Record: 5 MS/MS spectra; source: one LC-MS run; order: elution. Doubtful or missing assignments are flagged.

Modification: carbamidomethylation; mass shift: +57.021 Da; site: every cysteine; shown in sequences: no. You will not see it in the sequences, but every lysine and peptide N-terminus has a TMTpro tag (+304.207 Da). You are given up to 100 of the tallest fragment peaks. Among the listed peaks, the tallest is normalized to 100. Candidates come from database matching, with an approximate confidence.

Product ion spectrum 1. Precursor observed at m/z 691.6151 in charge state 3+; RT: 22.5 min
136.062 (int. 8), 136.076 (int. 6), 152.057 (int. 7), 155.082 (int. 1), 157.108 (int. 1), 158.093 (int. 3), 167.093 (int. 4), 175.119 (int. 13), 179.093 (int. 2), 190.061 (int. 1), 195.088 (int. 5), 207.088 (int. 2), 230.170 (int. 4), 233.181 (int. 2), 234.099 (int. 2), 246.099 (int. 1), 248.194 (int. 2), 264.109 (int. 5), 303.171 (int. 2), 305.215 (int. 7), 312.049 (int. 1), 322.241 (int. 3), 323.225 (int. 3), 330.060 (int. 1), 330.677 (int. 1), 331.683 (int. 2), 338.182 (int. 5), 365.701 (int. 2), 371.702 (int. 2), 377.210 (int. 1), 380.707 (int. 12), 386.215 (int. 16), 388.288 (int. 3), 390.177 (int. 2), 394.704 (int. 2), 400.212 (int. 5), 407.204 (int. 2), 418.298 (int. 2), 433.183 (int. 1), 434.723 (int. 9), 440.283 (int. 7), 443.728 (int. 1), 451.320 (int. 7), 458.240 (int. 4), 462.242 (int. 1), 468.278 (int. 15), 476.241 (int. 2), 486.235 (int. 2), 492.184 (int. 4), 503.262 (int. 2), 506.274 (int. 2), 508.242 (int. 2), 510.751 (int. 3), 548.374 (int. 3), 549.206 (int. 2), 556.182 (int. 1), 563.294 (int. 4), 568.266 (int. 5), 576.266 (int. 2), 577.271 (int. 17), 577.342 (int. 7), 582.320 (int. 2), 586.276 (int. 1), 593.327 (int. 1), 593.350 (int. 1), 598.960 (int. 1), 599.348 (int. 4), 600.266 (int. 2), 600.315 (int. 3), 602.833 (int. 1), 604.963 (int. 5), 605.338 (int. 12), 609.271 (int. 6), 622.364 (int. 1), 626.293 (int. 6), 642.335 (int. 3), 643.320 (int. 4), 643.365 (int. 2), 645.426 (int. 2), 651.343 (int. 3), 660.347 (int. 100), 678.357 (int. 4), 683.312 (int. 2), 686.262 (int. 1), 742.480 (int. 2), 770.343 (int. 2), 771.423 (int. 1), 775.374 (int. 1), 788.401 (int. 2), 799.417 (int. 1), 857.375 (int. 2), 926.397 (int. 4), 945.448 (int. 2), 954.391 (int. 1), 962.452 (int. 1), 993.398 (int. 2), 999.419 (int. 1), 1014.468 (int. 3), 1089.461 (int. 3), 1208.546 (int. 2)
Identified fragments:
m/z 136.076: imm Y
m/z 155.082: int PG
m/z 157.108: y1-H2O
m/z 158.093: y1-NH3
m/z 167.093: int HG-CO
m/z 175.119: y1
m/z 195.088: int HG
m/z 303.171: b2(2+)
m/z 305.215: whole tag
m/z 330.677: y6-H3PO4(2+)
m/z 331.683: b3(2+)
m/z 338.182: y2
m/z 400.212: b4(2+)
m/z 407.204: y3-H3PO4
m/z 434.723: b5-H3PO4(2+)
m/z 440.283: a1
m/z 468.278: b1
m/z 506.274: y4-H3PO4
m/z 508.242: b6-H3PO4(2+)
m/z 563.294: y5-H3PO4
m/z 577.342: a2
m/z 605.338: b2
m/z 609.271: b8-H3PO4(2+)
m/z 660.347: y6-H3PO4
m/z 771.423: a4
m/z 775.374: y7-H3PO4
m/z 799.417: b4
Candidate: YHGHS(ph)M(ox)SDPGVS(ph)YR, 90%; else YHGHSM(ox)S(ph)DPGVS(ph)YR, 10%
These differ only in where the modification sits.
PTMs: phosphorylation on S5, oxidation on M6 and phosphorylation on S12 | Intensity explained: 51% | Bond coverage: 6 of 13

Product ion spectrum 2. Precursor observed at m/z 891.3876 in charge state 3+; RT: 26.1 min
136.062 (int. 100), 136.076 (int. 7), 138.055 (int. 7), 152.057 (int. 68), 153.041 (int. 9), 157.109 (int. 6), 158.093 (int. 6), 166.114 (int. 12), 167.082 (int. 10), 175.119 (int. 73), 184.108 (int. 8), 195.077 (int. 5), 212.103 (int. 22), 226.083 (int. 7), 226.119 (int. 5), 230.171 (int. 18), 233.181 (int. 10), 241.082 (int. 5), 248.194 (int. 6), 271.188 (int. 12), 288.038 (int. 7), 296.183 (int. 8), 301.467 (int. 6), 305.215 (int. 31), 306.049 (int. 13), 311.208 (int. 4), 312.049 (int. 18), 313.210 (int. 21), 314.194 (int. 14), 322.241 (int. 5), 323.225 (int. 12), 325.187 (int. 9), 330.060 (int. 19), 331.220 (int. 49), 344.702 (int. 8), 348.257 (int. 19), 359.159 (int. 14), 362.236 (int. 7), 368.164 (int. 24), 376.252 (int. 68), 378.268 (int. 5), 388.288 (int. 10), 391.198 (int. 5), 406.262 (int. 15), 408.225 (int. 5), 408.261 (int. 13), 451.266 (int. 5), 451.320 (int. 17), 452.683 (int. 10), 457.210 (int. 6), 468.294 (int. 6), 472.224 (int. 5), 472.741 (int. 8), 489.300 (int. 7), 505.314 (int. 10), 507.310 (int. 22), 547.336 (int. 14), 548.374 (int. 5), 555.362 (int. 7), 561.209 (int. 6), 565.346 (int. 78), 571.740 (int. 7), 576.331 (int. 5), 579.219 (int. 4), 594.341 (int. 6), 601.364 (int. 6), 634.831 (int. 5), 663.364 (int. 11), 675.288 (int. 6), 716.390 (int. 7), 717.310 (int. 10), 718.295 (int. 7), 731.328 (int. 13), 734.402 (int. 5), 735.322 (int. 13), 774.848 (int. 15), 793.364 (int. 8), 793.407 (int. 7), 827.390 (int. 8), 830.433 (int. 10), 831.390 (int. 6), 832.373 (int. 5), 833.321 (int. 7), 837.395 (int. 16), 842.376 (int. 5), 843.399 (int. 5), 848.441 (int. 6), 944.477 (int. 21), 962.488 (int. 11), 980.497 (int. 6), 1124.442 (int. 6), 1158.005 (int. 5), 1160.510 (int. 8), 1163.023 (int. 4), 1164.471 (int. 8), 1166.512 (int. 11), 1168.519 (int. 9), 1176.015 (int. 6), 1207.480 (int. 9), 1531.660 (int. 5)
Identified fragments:
m/z 136.076: imm Y
m/z 157.109: y1-H2O
m/z 158.093: y1-NH3
m/z 166.114: y2(2+)
m/z 175.119: y1
m/z 305.215: whole tag
m/z 313.210: y2-H2O
m/z 314.194: y2-NH3
m/z 325.187: int PNL
m/z 331.220: y2
m/z 359.159: y5-H2O(2+)
m/z 368.164: y5(2+)
m/z 378.268: a1
m/z 406.262: b1
m/z 472.224: int PNLM(ox)
m/z 489.300: b2-H2O
m/z 507.310: b2
m/z 561.209: int ECDR
m/z 576.331: b3-H2O
m/z 594.341: b3
m/z 663.364: b4-H3PO4
m/z 717.310: y5-H2O
m/z 718.295: y5-NH3
m/z 734.402: b5-H3PO4
m/z 735.322: y5
m/z 832.373: b5
m/z 833.321: y6-NH3
m/z 848.441: b6-H3PO4
m/z 962.488: b7-H3PO4
m/z 1124.442: y8-NH3
Candidate: TTSS(ph)ANNPNLM(ox)YQDECDRR, 90%; else TTS(ph)SANNPNLM(ox)YQDECDRR, 5%
These differ only in where the modification sits.
PTMs: phosphorylation on S4 and oxidation on M11 | Intensity explained: 31% | Bond coverage: 7 of 18

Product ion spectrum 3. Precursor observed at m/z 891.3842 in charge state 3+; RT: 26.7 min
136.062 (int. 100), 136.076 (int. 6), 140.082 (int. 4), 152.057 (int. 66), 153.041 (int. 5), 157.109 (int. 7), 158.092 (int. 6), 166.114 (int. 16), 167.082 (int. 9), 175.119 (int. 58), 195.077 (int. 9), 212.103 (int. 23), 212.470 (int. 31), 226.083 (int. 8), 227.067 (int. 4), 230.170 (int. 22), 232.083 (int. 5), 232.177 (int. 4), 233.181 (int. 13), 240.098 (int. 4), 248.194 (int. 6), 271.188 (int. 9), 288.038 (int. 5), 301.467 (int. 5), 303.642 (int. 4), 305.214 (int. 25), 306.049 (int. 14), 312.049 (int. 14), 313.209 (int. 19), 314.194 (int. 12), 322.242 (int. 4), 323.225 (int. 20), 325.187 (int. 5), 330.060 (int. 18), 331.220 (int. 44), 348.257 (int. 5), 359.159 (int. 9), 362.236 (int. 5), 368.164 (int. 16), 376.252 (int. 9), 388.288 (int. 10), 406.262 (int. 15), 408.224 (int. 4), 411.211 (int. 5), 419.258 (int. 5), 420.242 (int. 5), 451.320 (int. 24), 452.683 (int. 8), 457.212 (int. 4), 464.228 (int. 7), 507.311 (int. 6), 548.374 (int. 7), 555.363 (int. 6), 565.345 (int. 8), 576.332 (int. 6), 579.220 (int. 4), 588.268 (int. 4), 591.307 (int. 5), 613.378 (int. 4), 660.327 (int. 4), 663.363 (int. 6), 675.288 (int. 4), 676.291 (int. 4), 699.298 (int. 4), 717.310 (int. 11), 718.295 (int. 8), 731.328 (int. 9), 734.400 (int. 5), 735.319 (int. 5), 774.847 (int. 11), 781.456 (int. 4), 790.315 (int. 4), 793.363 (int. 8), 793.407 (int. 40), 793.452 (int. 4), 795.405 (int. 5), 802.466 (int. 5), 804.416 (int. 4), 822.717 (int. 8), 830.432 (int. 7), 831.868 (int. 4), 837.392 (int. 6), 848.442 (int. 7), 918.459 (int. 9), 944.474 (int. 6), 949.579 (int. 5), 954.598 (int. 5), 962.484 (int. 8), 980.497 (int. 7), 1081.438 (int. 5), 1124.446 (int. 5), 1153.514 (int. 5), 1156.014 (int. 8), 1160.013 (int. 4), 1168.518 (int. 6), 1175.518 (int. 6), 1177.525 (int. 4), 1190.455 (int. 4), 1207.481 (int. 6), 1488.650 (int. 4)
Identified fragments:
m/z 136.076: imm Y
m/z 157.109: y1-H2O
m/z 158.092: y1-NH3
m/z 166.114: y2(2+)
m/z 175.119: y1
m/z 303.642: y4(2+)
m/z 305.214: whole tag
m/z 313.209: y2-H2O
m/z 314.194: y2-NH3
m/z 325.187: int PNL
m/z 331.220: y2
m/z 359.159: y5-H2O(2+)
m/z 368.164: y5(2+)
m/z 406.262: b1
m/z 507.311: b2
m/z 576.332: b3-H3PO4
m/z 588.268: y4-H2O
m/z 663.363: b4-H3PO4
m/z 717.310: y5-H2O
m/z 718.295: y5-NH3
m/z 734.400: b5-H3PO4
m/z 735.319: y5
m/z 848.442: b6-H3PO4
m/z 962.484: b7-H3PO4
m/z 1124.446: y8-NH3
Candidate: TTS(ph)SANNPNLM(ox)YQDECDRR, 60%; else TTSS(ph)ANNPNLM(ox)YQDECDRR, 40%
These differ only in where the modification sits.

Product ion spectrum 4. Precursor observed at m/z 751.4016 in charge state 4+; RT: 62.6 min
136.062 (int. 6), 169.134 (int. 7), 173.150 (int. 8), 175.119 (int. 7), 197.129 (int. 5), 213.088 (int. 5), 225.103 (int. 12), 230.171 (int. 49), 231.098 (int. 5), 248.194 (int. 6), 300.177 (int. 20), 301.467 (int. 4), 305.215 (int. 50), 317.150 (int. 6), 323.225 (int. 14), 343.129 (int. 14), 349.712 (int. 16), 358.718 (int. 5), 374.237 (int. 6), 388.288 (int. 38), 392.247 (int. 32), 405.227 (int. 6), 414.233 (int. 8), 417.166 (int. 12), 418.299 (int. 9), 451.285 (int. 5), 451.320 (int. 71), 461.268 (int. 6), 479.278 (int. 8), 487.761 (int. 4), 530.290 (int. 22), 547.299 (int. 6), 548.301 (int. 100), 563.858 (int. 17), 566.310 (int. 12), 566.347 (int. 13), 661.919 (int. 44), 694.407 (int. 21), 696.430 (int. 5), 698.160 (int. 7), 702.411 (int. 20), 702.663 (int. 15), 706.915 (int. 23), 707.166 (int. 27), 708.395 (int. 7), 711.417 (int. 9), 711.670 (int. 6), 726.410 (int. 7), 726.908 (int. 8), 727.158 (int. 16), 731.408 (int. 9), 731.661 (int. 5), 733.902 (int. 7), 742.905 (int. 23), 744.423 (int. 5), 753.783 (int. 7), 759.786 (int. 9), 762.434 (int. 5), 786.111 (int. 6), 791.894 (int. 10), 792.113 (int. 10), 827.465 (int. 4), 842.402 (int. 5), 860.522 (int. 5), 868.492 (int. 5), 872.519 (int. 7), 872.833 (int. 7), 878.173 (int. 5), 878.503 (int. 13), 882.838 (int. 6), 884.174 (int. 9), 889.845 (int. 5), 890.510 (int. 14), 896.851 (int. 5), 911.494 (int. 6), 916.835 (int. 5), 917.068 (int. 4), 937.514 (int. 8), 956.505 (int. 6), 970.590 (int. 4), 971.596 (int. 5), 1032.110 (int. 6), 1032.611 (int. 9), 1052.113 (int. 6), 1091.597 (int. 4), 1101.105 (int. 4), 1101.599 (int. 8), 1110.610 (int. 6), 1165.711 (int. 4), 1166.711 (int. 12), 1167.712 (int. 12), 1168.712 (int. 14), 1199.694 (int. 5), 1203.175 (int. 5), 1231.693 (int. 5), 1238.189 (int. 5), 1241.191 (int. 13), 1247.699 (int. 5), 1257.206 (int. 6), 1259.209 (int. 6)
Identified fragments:
m/z 305.215: whole tag
m/z 392.247: b1
m/z 451.285: a2
m/z 451.320: y1
m/z 461.268: b2-H2O
m/z 479.278: b2
m/z 548.301: b3-H3PO4
m/z 563.858: y4(2+)
m/z 566.347: y2
m/z 661.919: y6(2+)
m/z 694.407: y3
m/z 696.430: y7-H3PO4(2+)
m/z 708.395: b11-H3PO4(2+)
m/z 726.908: precursor-H3PO4(4+)
m/z 727.158: precursor-H3PO4(4+) iso1
m/z 744.423: b5-H3PO4
m/z 791.894: b12-H3PO4(2+)
m/z 842.402: b5
m/z 860.522: y10-H3PO4(2+)
m/z 872.519: int PVKQD
m/z 917.068: y11-H3PO4(2+)
m/z 1032.110: y13-H3PO4(2+)
m/z 1032.611: y13-H3PO4(2+) iso1
Candidate: SSS(ph)PVTELTARS(ph)PVKQDK, 85%; else SSSPVT(ph)ELTARS(ph)PVKQDK, 10%
These differ only in where the modification sits.
PTMs: phosphorylation on S3 and phosphorylation on S12 | Intensity explained: 38% | Bond coverage: 8 of 17

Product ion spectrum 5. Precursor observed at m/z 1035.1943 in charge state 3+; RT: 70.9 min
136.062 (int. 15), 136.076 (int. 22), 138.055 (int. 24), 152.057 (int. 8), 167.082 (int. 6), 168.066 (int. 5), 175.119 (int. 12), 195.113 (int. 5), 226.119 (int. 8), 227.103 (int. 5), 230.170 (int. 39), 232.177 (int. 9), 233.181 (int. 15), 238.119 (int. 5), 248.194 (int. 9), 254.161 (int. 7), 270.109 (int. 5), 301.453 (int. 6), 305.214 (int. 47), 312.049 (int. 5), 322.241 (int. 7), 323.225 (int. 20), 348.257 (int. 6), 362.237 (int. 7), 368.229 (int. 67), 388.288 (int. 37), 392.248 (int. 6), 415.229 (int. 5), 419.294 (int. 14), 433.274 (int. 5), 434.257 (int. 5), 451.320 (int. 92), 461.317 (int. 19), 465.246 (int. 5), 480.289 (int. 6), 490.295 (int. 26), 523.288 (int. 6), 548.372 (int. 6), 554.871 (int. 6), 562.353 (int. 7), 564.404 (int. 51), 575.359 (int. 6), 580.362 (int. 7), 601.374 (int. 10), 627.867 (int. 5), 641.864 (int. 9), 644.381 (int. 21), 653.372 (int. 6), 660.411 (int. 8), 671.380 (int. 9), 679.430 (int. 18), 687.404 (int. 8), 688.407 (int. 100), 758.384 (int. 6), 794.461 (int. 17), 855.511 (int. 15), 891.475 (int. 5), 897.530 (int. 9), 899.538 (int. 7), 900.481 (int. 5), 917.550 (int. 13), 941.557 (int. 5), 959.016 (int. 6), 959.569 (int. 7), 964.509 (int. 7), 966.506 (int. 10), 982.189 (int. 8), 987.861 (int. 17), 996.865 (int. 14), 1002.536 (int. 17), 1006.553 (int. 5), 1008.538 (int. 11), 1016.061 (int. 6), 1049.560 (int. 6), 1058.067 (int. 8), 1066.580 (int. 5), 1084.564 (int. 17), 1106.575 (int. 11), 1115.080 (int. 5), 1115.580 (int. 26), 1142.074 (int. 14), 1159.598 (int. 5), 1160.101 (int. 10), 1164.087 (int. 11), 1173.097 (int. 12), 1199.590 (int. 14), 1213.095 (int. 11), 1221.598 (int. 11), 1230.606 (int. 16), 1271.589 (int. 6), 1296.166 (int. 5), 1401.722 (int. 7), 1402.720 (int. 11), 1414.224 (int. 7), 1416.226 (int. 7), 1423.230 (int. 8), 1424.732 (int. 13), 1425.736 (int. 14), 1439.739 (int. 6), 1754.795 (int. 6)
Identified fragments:
m/z 136.076: imm Y
m/z 305.214: whole tag
m/z 451.320: y1
m/z 461.317: b1
m/z 480.289: b6(2+)
m/z 564.404: y2
m/z 601.374: b3-H2O
m/z 641.864: b9(2+)
m/z 679.430: y3
m/z 688.407: b4-H2O
m/z 794.461: y4
m/z 891.475: y5-H2O
m/z 941.557: b6-H2O
m/z 959.569: b6
m/z 966.506: y6
m/z 1002.536: precursor-H3PO4(3+)
m/z 1106.575: b19-H3PO4(2+)
m/z 1164.087: b20-H3PO4(2+)
m/z 1199.590: y19(2+)
m/z 1221.598: b21-H3PO4(2+)
m/z 1439.739: y10-H3PO4
Candidate: RGTSPRPPEGGLGYS(ph)QLGDDDLK, 90%
PTMs: phosphorylation on S15 | Intensity explained: 37% | Bond coverage: 9 of 22

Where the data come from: Taxon: Mus musculus. Sample conditions: run type: fraction series; material: leukemia cells from xenograft; health: CRLF2-rearranged Ph-like B-cell acute lymphoblastic leukemia; treatment: ruxolitinib in vivo; extract: TiO2 phosphopeptide enrichment; mixed channels: ruxolitinib 0, 3, 7, 28, 56 days in two xenograft models; fraction: 10. The digestion used trypsin. MS/MS on Q Exactive HF, fragmentation by HCD.